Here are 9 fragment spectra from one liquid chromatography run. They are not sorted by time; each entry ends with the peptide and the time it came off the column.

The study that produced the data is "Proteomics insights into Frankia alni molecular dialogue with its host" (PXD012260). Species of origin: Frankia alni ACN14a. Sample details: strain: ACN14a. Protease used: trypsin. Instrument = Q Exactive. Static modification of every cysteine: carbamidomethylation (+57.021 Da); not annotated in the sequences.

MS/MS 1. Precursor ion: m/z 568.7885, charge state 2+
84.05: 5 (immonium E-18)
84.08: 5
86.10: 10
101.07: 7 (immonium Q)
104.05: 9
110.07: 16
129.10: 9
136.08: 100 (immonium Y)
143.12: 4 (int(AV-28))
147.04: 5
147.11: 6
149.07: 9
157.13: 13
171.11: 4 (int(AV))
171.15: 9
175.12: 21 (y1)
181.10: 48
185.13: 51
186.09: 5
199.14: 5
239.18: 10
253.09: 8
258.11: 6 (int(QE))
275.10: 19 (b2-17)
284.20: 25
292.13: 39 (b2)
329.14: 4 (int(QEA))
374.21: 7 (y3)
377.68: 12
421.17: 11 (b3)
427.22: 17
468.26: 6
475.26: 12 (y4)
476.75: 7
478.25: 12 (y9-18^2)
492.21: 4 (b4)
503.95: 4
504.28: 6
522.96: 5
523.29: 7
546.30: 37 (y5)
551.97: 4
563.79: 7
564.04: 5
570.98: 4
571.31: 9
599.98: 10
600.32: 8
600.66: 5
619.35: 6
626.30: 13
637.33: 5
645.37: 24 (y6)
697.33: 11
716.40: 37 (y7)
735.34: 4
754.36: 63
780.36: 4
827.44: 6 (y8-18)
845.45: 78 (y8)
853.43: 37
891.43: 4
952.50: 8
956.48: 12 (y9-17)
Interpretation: YQEAVATAQR
Estimated probability: 99%
Next best: none
Apparently also in the isolation window: LAVVGAGQHER (2+, m/z 568.81): 185.13 -> b2, 284.20 -> b3, 626.30 -> y5, 697.33 -> y6, 754.36 -> y7, 853.43 -> y8, 952.50 -> y9
Recorded at 16.3 min

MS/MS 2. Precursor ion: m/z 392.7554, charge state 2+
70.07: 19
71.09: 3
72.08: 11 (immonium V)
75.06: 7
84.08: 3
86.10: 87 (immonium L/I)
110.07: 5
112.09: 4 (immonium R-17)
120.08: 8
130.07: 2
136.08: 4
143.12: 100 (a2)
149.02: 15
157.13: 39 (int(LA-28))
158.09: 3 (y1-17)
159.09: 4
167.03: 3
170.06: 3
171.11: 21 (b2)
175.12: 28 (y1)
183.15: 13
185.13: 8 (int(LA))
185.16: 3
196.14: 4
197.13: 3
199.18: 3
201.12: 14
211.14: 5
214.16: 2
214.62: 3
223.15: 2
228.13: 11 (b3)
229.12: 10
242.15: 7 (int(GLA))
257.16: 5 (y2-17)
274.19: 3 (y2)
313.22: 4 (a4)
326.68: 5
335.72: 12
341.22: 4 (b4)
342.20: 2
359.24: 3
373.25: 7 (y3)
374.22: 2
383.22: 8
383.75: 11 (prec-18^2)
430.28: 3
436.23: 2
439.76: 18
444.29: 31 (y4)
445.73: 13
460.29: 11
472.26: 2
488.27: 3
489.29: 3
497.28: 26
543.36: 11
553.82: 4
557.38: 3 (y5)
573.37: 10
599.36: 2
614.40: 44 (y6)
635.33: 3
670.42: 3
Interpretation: GIGLAVVR
Estimated probability: 99%
Next best: none
Recorded at 37.8 min

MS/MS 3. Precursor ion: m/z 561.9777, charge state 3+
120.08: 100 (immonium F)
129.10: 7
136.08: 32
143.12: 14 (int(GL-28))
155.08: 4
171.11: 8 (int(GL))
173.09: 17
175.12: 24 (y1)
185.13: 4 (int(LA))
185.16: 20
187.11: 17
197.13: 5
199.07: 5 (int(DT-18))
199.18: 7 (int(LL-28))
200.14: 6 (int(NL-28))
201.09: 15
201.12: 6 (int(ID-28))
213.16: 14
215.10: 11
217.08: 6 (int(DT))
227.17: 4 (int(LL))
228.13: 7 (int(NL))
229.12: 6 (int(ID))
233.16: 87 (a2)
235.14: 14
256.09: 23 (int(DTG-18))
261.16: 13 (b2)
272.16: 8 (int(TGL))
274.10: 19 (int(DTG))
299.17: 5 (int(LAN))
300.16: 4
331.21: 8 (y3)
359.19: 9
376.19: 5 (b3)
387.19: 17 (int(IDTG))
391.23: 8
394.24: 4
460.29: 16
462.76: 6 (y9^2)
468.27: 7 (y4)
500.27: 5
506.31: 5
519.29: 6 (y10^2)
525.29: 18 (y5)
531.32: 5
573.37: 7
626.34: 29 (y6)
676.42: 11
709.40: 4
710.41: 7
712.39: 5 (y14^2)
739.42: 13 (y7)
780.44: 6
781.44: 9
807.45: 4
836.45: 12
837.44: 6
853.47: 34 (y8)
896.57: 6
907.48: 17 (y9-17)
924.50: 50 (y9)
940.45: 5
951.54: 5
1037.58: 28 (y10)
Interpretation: FIDTGLLANLTGHGVR
Estimated probability: 99%
Next best: none
Recorded at 54.3 min

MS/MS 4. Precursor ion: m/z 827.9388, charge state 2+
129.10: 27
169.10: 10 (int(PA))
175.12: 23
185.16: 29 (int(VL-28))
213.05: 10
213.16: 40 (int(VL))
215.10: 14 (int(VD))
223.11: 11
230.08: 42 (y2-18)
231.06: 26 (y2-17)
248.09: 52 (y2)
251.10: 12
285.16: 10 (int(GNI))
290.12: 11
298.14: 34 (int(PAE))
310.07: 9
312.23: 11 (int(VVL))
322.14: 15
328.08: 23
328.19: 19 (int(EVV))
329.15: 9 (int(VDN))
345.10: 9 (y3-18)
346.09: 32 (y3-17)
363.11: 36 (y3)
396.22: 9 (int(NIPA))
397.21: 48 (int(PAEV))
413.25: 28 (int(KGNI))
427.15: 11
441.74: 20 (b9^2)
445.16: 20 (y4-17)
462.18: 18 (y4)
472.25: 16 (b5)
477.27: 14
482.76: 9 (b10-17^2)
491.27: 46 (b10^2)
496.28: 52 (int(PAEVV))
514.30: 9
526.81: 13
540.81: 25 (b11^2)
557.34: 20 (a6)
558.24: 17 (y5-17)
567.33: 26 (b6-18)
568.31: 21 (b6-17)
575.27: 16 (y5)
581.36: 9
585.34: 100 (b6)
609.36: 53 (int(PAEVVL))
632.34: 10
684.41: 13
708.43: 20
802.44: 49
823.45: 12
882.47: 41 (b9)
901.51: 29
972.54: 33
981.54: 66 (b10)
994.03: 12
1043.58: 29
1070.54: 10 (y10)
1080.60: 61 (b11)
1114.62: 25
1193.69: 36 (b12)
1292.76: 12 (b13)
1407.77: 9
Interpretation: ATKGNIPAEVVLVDND
Estimated probability: 99%
Next best: none
Recorded at 46.0 min

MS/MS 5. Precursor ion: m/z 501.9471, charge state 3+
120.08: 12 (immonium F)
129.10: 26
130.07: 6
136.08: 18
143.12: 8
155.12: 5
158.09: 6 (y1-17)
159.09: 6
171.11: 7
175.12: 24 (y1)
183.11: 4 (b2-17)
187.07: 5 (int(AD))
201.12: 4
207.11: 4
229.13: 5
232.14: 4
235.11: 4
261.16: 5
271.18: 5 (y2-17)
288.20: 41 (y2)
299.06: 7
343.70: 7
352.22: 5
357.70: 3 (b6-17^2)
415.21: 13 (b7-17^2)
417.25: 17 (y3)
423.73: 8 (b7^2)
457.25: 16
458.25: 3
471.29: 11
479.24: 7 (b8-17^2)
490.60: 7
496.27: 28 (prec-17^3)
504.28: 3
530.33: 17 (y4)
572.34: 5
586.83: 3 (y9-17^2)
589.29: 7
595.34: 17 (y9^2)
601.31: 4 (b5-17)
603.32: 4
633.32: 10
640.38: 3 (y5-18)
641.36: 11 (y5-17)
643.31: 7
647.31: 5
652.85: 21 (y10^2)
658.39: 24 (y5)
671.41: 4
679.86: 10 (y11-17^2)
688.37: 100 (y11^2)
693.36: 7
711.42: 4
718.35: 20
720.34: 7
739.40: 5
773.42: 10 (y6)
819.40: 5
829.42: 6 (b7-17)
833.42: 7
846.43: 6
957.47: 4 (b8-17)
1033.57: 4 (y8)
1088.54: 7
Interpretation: KADRFLDQLELR
Estimated probability: 99%
Next best: none
Recorded at 40.0 min

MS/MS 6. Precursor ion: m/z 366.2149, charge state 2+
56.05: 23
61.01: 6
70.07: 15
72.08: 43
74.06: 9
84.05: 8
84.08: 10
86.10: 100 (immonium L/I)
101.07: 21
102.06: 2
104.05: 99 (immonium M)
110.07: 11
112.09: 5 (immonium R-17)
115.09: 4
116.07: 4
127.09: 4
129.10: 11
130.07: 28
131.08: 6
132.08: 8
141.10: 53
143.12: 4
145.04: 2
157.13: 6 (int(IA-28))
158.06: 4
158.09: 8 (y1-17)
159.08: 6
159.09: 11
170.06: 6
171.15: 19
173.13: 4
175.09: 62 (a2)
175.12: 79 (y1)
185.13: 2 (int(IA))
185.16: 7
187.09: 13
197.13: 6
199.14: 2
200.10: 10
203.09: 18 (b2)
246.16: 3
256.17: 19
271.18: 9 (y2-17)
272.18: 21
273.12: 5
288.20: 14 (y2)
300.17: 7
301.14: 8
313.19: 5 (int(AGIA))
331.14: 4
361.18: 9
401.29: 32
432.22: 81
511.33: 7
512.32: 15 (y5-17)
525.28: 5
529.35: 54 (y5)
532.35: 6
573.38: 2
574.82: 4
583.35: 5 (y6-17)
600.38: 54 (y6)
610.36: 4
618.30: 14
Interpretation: MAGIAIR
Estimated probability: 85%
Next best: MAGAIIR (prob. 10%)
Recorded at 25.1 min

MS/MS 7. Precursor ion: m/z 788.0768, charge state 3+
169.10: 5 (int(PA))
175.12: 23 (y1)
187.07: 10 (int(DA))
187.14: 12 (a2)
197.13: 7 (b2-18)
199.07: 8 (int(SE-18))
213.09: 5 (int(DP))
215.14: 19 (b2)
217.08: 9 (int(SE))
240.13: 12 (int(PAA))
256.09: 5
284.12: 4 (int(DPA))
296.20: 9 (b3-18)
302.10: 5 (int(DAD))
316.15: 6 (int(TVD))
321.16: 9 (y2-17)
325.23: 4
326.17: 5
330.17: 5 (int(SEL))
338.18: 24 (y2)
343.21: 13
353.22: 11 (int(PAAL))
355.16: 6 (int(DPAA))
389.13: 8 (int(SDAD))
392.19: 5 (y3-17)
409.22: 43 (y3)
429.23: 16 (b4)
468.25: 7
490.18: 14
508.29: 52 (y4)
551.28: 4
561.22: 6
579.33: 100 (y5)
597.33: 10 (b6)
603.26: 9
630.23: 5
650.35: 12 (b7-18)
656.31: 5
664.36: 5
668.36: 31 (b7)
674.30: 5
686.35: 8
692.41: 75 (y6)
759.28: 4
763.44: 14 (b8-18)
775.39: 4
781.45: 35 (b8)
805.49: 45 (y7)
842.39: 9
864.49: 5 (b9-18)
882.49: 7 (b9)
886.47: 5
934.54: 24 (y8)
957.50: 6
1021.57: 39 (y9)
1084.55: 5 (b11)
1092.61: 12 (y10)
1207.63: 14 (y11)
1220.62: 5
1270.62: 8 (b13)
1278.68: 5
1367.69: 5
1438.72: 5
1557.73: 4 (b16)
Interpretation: LTVDPAALTSDADASELLAVAYR
Estimated probability: 99%
Next best: none
Recorded at 59.1 min

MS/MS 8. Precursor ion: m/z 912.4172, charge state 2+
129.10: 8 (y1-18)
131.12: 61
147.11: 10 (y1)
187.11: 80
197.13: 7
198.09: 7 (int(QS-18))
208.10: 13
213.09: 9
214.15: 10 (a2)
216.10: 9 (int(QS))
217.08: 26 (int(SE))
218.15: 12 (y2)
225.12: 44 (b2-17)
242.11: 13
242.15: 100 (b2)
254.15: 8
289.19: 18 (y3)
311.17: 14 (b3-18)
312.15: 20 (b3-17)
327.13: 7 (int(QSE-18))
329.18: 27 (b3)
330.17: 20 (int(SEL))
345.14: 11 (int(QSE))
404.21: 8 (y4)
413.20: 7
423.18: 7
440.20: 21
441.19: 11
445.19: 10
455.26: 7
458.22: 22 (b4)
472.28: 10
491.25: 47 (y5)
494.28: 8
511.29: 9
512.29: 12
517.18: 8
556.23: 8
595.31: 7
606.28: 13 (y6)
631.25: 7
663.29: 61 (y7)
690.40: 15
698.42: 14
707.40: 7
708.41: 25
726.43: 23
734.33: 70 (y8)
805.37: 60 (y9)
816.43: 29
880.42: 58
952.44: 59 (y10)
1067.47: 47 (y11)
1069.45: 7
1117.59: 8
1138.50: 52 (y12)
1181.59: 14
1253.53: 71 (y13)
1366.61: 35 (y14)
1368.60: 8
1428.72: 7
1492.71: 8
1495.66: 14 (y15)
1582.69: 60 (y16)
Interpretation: LQSELDADFAAGDSDAAK
Estimated probability: 99%
Next best: none
Recorded at 42.3 min

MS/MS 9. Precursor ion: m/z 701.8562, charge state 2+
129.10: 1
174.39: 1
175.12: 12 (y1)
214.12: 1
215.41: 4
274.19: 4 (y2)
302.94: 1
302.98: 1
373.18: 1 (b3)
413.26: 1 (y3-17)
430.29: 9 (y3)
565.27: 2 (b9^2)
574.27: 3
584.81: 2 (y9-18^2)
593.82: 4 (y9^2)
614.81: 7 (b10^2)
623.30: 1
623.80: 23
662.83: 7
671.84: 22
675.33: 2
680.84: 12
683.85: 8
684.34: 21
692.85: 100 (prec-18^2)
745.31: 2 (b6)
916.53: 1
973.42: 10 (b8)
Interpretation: SERENELDRVR
Estimated probability: 99%
Next best: none
Recorded at 13.9 min